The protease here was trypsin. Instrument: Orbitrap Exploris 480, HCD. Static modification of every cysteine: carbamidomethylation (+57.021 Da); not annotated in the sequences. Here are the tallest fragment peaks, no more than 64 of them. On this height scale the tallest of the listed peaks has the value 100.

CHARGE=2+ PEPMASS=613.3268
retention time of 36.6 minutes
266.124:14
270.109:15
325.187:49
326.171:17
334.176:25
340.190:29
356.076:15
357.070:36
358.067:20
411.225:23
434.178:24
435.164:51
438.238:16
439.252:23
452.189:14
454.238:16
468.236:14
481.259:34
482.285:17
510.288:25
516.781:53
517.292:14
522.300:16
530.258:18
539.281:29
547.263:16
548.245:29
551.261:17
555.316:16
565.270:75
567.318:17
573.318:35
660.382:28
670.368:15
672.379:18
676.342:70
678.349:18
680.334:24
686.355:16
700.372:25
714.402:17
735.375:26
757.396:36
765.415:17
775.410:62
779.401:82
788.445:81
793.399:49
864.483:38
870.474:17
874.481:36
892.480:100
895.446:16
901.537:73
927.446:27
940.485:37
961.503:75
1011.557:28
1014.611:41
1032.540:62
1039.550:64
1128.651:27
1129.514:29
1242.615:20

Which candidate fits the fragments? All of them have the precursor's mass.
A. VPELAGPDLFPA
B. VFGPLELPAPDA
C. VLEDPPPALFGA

The peptide is VPELAGPDLFPA (A).

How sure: high
What each peak is: 326.171 = b3, 334.176 = y3, 439.252 = b4, 510.288 = b5, 567.318 = b6, 779.401 = b8, 864.483 = a9, 874.481 = b9-18, 892.480 = b9, 1011.557 = a10, 1039.550 = b10
Probable second peptide in the scan: QHDALLGAEDPKLSEMALLASVVHTYQK, 5+, precursor 613.72. Ions: 266.124 = b2, 438.238 = y3, 452.189 = b4, 539.281 = y4, 565.270 = b5, 676.342 = y5, 735.375 = b7, 775.410 = y6